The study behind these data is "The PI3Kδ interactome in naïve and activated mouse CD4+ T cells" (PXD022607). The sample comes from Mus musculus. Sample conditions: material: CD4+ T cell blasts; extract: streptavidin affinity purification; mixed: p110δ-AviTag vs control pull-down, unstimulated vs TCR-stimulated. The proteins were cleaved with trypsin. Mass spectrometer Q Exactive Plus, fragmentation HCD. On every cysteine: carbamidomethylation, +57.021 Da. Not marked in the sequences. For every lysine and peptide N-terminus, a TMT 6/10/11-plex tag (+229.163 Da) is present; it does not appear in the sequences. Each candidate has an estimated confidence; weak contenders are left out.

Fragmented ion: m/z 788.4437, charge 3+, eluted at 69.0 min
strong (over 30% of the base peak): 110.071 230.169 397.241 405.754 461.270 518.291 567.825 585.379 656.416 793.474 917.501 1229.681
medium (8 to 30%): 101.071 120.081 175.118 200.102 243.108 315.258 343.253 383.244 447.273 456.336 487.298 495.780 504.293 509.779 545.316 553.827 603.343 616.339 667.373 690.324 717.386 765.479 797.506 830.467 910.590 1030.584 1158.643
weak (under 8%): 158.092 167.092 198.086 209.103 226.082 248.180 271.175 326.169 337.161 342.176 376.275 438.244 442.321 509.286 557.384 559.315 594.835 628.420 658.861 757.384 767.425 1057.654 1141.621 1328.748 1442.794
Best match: ILEAHQNVAQLSLTEAQLR (high, 99%)
Chemical formula: C100[13C]4H176N29[15N]O32 | Theoretical neutral mass: 2362.3171 Da | Source protein: Fermitin family homolog 3 (Fermt3, Q8K1B8) | Location: 522-540 | Order not fixed by the main ion series: A16-L18
Labelled peaks: Imm-H = 110.071, b7++ = 518.291, b4+ = 656.416, b6++ = 461.270, b3+ = 585.379, y8+ = 917.501, tag ion = 230.169, b5++ = 397.241, b8++ = 567.825, y11+ = 1229.681, b5+ = 793.474, b1+ = 343.253, y1+ = 175.118, b9++ = 603.343, y9+ = 1030.584, y4+ = 487.298, y10+ = 1158.643, b10++ = 667.373, b7-NH3++ = 509.779, y6+ = 717.386, Imm-Q = 101.071, y7+ = 830.467, b2+ = 456.336, a1+ = 315.258, a5+ = 765.479, QN internal = 243.108, AQ internal = 200.102, y5+ = 616.339, y13+ = 1442.794, y10-NH3+ = 1141.621, y2-NH3+ = 271.175, AH internal = 209.103, b9-NH3++ = 594.835, y1-NH3+ = 158.092, b10-NH3++ = 658.861, b12++ = 767.425, b7-H2O++ = 509.286, a3+ = 557.384, b8-NH3++ = 559.315, y12+ = 1328.748, a4+ = 628.420, AHQ internal = 337.161, QNV internal = 342.176